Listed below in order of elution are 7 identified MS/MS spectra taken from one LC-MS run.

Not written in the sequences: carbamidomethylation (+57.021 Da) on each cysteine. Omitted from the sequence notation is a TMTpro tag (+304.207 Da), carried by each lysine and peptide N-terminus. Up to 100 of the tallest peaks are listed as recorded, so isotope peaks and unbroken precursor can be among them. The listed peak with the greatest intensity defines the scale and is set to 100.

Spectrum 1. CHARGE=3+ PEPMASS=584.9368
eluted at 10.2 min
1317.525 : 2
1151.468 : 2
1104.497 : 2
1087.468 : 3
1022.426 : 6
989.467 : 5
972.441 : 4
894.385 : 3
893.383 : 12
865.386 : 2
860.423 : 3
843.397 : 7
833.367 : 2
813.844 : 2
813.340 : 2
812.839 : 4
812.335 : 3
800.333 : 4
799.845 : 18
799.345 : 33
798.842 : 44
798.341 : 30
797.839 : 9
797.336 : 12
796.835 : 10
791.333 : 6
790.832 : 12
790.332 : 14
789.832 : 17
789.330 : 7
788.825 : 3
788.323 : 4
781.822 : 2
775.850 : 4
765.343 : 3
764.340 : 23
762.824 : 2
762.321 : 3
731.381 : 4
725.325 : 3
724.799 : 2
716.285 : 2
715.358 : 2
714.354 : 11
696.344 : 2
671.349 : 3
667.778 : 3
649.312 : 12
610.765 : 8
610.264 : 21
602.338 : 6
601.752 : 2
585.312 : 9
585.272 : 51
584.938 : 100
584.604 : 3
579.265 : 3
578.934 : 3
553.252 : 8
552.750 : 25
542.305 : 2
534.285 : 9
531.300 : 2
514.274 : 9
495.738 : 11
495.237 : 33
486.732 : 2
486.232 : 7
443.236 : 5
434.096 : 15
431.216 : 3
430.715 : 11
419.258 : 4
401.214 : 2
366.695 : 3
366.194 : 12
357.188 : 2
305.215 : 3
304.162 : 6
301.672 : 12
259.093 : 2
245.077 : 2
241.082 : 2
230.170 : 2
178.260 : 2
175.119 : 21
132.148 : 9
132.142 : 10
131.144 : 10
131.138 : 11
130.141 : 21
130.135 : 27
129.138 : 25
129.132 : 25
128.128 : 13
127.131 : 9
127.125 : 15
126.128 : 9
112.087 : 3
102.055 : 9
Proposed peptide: NDDDEEEAARER
Probability correct: 0.99
Close rivals: none found
Calculated monoisotopic mass: 1751.7883 Da | Source protein: Caldesmon 1 (Cald1, E9QA15) | Observed mass: 1751.789 Da | Stretches of unproven order: A9-R10
Fragment ions: y1 +R (175.119) | y2 +E (304.162) | y4 +AR (531.300) | y5 +A (602.338) | y5++ (301.672) | y6 +E (731.381) | y6++ (366.194) | y7 +E (860.423) | y7++ (430.715) | y8 +E (989.467) | y8++ (495.237) | y9 +D (1104.497) | y9++ (552.750) | y10++ +D (610.264) | y11++ +D (667.778) | b1 +N (419.258) | b2 +D (534.285) | b3 +D (649.312) | b4 +D (764.340) | b5 +E (893.383) | b6 +E (1022.426) | b7 +E (1151.468) | b10++ +AAR (725.325) | y3-NH3 (443.236) | y4-NH3 (514.274) | y6-NH3 (714.354) | y6-H2O++ (357.188) | y7-NH3 (843.397) | y8-NH3 (972.441) | y8-H2O++ (486.232) | y9-NH3 (1087.468) | y10-NH3++ (601.752) | y11-NH3 (1317.525) | a5 (865.386) | precursor-H2O+++ (578.934) | precursor-NH3+++ (579.265) | precursor+++ (584.938) | int(EE-H2O) (241.082) | int(DE) (245.077) | int(EE) (259.093) | Imm-E (102.055) | Imm-R-NH3 (112.087) | tag ion (305.215) | tag reporter (126.128) | tag reporter (127.125) | tag reporter (127.131) | tag reporter (128.128) | tag reporter (129.132) | tag reporter (129.138) | tag reporter (130.135) | tag reporter (130.141) | tag reporter (131.138) | tag reporter (131.144) | tag reporter (132.142) | tag reporter (132.148) | y6++ M+1 (366.695) | y7++ M+1 (431.216) | y8-H2O++ M+1 (486.732) | y8++ M+1 (495.738) | y9++ M+1 (553.252) | precursor+++ M+1 (585.272) | y10++ M+1 (610.765) | y6-NH3 M+1 (715.358) | b4 M+1 (765.343) | b5 M+1 (894.385)

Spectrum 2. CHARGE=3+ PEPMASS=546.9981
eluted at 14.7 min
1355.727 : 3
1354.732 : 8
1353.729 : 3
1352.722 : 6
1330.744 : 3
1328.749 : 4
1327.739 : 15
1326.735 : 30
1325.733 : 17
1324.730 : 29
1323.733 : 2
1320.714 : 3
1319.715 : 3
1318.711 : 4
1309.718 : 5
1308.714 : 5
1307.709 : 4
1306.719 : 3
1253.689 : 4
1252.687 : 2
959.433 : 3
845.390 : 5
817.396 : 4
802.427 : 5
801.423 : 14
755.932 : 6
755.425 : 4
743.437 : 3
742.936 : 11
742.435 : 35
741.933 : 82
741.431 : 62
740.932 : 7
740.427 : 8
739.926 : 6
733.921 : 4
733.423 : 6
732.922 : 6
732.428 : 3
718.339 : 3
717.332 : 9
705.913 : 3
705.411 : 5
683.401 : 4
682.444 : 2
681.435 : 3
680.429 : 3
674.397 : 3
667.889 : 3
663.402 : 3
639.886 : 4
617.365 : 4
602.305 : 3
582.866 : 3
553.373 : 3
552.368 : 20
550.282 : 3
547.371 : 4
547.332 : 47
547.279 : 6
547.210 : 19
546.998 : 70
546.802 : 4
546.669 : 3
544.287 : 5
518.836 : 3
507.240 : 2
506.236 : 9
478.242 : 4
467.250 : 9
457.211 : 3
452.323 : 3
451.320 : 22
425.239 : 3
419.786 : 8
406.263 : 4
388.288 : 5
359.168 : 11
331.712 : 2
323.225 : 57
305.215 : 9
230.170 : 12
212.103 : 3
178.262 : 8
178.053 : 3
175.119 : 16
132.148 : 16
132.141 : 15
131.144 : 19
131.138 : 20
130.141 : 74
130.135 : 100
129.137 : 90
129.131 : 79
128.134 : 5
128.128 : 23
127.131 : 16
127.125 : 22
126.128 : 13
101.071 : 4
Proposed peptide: TKPTQNSVR
Probability correct: 0.90
Close rivals: none found
Calculated monoisotopic mass: 1637.9710 Da | Observed mass: 1637.972 Da | Stretches of unproven order: P3-T4
Fragment ions: y1 +R (175.119) | y7 (801.423) | y8++ +K (617.365) | b1 +T (406.263) | b2++ +K (419.786) | b4++ +PT (518.836) | b5++ +Q (582.866) | b6++ +N (639.886) | b7++ +S (683.401) | b7-H2O++ (674.397) | precursor+++ (546.998) | Imm-Q (101.071) | tag ion (305.215) | tag reporter (126.128) | tag reporter (127.125) | tag reporter (127.131) | tag reporter (128.128) | tag reporter (128.134) | tag reporter (129.131) | tag reporter (129.137) | tag reporter (130.135) | tag reporter (130.141) | tag reporter (131.138) | tag reporter (131.144) | tag reporter (132.141) | tag reporter (132.148) | precursor+++ M+1 (547.332) | y7 M+1 (802.427)

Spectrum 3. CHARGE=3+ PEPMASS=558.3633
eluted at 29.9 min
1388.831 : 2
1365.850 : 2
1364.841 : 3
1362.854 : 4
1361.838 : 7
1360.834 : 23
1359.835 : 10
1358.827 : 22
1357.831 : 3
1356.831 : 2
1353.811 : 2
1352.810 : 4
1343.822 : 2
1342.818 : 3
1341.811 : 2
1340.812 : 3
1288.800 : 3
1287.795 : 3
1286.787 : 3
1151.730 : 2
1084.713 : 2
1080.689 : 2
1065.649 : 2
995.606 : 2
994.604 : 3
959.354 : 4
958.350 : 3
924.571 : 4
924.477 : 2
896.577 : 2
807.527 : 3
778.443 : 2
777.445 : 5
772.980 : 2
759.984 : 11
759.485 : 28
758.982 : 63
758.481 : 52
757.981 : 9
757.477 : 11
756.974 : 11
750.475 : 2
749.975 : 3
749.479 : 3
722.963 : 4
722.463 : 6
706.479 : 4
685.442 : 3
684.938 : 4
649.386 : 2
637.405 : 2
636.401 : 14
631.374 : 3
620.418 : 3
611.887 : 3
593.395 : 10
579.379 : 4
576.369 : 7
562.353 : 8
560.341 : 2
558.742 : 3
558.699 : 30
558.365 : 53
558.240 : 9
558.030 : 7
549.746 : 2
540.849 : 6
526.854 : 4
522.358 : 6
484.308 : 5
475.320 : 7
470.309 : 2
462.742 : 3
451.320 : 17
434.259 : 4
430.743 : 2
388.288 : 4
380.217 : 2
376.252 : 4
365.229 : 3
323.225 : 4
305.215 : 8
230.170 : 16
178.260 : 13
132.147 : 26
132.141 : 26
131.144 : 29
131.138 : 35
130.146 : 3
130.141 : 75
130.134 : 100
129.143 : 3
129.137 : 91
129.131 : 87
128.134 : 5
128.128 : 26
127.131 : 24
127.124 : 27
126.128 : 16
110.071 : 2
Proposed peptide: EKTIAAK
Probability correct: 0.99
Close rivals: none found
Calculated monoisotopic mass: 1672.0705 Da | Source protein: Lon protease homolog, mitochondrial (Lonp1, Q8CGK3) | Observed mass: 1672.068 Da | Stretches of unproven order: none
Fragment ions: y1 +K (451.320) | y2 +A (522.358) | y3 +A (593.395) | y4 +I (706.479) | y5 +T (807.527) | y6++ +K (620.418) | b1 +E (434.259) | b3++ +KT (484.308) | b4 +I (1080.689) | b4++ (540.849) | b5 +A (1151.730) | b5++ (576.369) | b6++ +A (611.887) | precursor+++ (558.365) | tag ion (305.215) | tag reporter (126.128) | tag reporter (127.124) | tag reporter (127.131) | tag reporter (128.128) | tag reporter (128.134) | tag reporter (129.131) | tag reporter (129.137) | tag reporter (129.143) | tag reporter (130.134) | tag reporter (130.141) | tag reporter (130.146) | tag reporter (131.138) | tag reporter (131.144) | tag reporter (132.141) | tag reporter (132.147) | precursor+++ M+1 (558.699)
Further peaks fit a co-eluting peptide: AVSSQM[Oxidation]IGQK (3+, m/z 558.32): b2 (475.320) | b3 (562.353) | y2 (579.379) | y3 (636.401) | b4 (649.386) | b5 (777.445) | b6 (924.477)

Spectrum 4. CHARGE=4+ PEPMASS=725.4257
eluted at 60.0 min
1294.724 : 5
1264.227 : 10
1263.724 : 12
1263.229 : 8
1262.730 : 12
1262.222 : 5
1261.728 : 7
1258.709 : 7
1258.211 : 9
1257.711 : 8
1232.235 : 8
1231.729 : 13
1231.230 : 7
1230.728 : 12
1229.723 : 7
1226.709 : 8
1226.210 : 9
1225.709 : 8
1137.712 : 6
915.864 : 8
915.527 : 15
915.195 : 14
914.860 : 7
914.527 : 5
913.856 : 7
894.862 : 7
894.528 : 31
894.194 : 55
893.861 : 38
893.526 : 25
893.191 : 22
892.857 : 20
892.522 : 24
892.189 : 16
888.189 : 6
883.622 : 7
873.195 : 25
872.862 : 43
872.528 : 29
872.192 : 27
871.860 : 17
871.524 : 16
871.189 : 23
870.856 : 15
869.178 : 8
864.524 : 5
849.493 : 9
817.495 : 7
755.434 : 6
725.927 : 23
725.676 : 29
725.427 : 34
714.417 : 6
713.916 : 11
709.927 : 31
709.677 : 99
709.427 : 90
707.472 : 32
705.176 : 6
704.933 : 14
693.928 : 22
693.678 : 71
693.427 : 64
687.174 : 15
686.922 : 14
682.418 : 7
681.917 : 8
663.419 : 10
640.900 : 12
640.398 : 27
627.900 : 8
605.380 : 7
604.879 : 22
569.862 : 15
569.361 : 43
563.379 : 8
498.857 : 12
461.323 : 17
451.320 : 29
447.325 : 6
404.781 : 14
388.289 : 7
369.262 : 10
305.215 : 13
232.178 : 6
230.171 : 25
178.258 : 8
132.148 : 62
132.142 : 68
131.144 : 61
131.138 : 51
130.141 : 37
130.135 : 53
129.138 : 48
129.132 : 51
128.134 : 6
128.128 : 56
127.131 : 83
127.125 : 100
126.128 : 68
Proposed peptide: KAITDAAM[Oxidation]M[Oxidation]AEELKK
Probability correct: 0.99
Close rivals: none found
Calculated monoisotopic mass: 2897.6712 Da | Observed mass: 2897.674 Da | Stretches of unproven order: T4-D5
Fragment ions: y1 +K (451.320) | y2 +K (883.622) | y3++ +L (498.857) | y4++ +E (563.379) | y5++ +E (627.900) | y6++ +A (663.419) | b1++ +K (369.262) | b2++ +A (404.781) | b3++ +I (461.323) | b5 +TD (1137.712) | b5++ (569.361) | b6++ +A (604.879) | b7++ +A (640.398) | b8++ +M[Oxidation] (713.916) | precursor-CH4SO++++ (709.427) | precursor++++ (725.427) | tag ion (305.215) | tag reporter (126.128) | tag reporter (127.125) | tag reporter (127.131) | tag reporter (128.128) | tag reporter (128.134) | tag reporter (129.132) | tag reporter (129.138) | tag reporter (130.135) | tag reporter (130.141) | tag reporter (131.138) | tag reporter (131.144) | tag reporter (132.142) | tag reporter (132.148) | b5++ M+1 (569.862) | b6++ M+1 (605.380) | b7++ M+1 (640.900) | precursor-CH4SO++++ M+1 (709.677) | precursor-CH4SO++++ M+2 (709.927) | b8++ M+1 (714.417) | precursor++++ M+1 (725.676) | precursor++++ M+2 (725.927)

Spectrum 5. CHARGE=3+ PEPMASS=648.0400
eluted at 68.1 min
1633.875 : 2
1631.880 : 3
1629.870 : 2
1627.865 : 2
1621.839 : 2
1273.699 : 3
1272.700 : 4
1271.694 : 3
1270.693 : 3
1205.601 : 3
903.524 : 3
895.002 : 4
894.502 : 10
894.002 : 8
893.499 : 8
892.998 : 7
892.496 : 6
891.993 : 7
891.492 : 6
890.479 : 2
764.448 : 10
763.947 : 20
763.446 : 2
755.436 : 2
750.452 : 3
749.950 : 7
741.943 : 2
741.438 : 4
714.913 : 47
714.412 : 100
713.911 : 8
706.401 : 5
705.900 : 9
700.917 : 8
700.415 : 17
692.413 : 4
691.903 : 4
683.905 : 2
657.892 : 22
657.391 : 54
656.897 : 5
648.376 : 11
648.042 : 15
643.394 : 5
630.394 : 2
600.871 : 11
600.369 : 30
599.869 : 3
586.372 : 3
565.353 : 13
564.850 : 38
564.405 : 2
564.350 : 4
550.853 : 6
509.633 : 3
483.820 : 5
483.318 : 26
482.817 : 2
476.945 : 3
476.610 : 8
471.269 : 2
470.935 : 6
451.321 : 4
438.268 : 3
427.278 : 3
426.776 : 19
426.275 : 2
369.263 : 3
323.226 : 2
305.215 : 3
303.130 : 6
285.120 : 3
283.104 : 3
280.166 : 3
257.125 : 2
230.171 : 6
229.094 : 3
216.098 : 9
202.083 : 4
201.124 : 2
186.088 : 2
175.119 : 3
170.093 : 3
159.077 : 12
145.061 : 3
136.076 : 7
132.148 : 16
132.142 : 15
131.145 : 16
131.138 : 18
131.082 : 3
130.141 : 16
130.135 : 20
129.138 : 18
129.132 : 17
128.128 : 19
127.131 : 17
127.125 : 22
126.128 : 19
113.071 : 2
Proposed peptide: KWEMELQTLR
Probability correct: 0.90
Close rivals: none found
Calculated monoisotopic mass: 1941.1003 Da | Source protein: Homer protein homolog 2 (Homer2, Q9QWW1) | Observed mass: 1941.098 Da | Stretches of unproven order: W2-E3, M4-E5, L6-L9
Fragment ions: y1 +R (175.119) | y5 (630.394) | y7 +ME (890.479) | y9 +WE (1205.601) | b1++ +K (369.263) | precursor+++ (648.042) | tag ion (305.215) | tag reporter (126.128) | tag reporter (127.125) | tag reporter (127.131) | tag reporter (128.128) | tag reporter (129.132) | tag reporter (129.138) | tag reporter (130.135) | tag reporter (130.141) | tag reporter (131.138) | tag reporter (131.145) | tag reporter (132.142) | tag reporter (132.148) | precursor+++ M+1 (648.376)

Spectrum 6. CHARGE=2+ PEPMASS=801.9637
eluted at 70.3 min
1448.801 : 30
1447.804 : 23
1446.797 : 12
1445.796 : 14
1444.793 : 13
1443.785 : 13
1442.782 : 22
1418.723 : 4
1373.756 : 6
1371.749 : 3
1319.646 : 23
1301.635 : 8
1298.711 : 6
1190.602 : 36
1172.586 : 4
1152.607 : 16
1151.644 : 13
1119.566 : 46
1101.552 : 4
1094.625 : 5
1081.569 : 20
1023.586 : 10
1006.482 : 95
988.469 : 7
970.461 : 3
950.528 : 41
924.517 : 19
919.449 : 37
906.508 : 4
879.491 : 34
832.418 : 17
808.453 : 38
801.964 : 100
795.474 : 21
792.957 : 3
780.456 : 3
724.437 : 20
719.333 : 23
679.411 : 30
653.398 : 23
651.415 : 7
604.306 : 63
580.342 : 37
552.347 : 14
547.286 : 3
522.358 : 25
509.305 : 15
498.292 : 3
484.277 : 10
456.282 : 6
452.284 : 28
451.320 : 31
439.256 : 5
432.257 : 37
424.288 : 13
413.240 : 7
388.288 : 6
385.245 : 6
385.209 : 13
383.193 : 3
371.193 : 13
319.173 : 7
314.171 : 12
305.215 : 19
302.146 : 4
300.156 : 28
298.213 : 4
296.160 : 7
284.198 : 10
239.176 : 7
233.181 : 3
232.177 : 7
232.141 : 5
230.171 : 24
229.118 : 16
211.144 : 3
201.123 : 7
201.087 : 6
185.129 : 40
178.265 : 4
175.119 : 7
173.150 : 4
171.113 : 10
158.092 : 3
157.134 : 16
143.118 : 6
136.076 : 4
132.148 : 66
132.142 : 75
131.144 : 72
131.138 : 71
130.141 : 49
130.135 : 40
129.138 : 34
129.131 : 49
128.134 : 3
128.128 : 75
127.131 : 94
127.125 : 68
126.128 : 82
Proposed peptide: FGAVEAAMAK
Probability correct: 0.99
Close rivals: none found
Calculated monoisotopic mass: 1601.9096 Da | Source protein: Prostaglandin E synthase 2 (Ptges2, Q8BWM0) | Observed mass: 1601.913 Da | Stretches of unproven order: none
Fragment ions: y1 +K (451.320) | y2 +A (522.358) | y3 +M (653.398) | y4 +A (724.437) | y5 +A (795.474) | y6 +E (924.517) | y7 +V (1023.586) | y8 +A (1094.625) | y9 +G (1151.644) | b1 +F (452.284) | b2 +G (509.305) | b3 +A (580.342) | b4 +V (679.411) | b5 +E (808.453) | b6 +A (879.491) | b7 +A (950.528) | b8 +M (1081.569) | b9 +A (1152.607) | y6-H2O (906.508) | a1 (424.288) | a3 (552.347) | a4 (651.415) | a5 (780.456) | precursor-H2O++ (792.957) | precursor++ (801.964) | int(AVE) (300.156) | int(AVEA) (371.193) | tag ion (305.215) | tag reporter (126.128) | tag reporter (127.125) | tag reporter (127.131) | tag reporter (128.128) | tag reporter (128.134) | tag reporter (129.131) | tag reporter (129.138) | tag reporter (130.135) | tag reporter (130.141) | tag reporter (131.138) | tag reporter (131.144) | tag reporter (132.142) | tag reporter (132.148)

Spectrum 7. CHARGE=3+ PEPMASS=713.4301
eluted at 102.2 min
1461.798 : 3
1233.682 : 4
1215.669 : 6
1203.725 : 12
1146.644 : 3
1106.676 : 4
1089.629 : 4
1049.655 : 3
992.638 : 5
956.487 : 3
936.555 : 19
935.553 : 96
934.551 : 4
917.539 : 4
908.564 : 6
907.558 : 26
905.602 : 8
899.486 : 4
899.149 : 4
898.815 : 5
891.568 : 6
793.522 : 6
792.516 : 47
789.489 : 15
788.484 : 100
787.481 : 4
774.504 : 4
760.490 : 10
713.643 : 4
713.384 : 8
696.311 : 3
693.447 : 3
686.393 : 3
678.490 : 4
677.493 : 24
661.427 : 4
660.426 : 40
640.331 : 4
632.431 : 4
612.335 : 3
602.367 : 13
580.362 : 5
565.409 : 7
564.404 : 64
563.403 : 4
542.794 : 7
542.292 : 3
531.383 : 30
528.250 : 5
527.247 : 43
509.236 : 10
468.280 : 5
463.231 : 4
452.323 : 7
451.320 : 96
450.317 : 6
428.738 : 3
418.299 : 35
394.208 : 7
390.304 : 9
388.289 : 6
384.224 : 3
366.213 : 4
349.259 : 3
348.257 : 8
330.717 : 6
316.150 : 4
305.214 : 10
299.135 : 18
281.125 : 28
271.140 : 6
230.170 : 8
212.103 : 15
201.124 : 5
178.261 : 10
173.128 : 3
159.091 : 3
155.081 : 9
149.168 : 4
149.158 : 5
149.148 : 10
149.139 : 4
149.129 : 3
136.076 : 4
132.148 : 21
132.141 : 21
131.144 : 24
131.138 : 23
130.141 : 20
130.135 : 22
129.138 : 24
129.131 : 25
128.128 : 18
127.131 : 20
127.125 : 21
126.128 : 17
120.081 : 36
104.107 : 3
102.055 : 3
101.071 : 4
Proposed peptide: ILEQFPGGSIDLLK
Probability correct: 0.99
Close rivals: none found
Calculated monoisotopic mass: 2137.2644 Da | Source protein: Ethylmalonyl-CoA decarboxylase (Echdc1, Q9D9V3) | Observed mass: 2137.268 Da | Stretches of unproven order: none
Fragment ions: y1 +K (451.320) | y2 +L (564.404) | y3 +L (677.493) | y4 +D (792.516) | y5 +I (905.602) | y6 +S (992.638) | y7 +G (1049.655) | y8 +G (1106.676) | y9 +P (1203.725) | y9++ (602.367) | b1 +I (418.299) | b2 +L (531.383) | b3 +E (660.426) | b4 +Q (788.484) | b5 +F (935.553) | b7 +PG (1089.629) | b8 +G (1146.644) | b9 +S (1233.682) | b11 +ID (1461.798) | y4-H2O (774.504) | b5-H2O (917.539) | b9-H2O (1215.669) | a1 (390.304) | a3 (632.431) | a4 (760.490) | a5 (907.558) | int(PG) (155.081) | int(SI-CO) (173.128) | int(SI) (201.124) | int(PGG) (212.103) | int(PGGS) (299.135) | int(SID) (316.150) | int(PGGSID) (527.247) | Imm-Q (101.071) | Imm-E (102.055) | Imm-F (120.081) | tag ion (305.214) | tag reporter (126.128) | tag reporter (127.125) | tag reporter (127.131) | tag reporter (128.128) | tag reporter (129.131) | tag reporter (129.138) | tag reporter (130.135) | tag reporter (130.141) | tag reporter (131.138) | tag reporter (131.144) | tag reporter (132.141) | tag reporter (132.148) | y1 M+1 (452.323) | int(PGGSID) M+1 (528.250) | y2 M+1 (565.409) | b3 M+1 (661.427) | y3 M+1 (678.490) | b4 M+1 (789.489) | y4 M+1 (793.522) | a5 M+1 (908.564) | b5 M+1 (936.555)

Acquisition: The sample originates from Mus musculus. Recorded for this sample: material: heart. Enzyme used for proteolysis: trypsin. Setup: Orbitrap Fusion Lumos, HCD.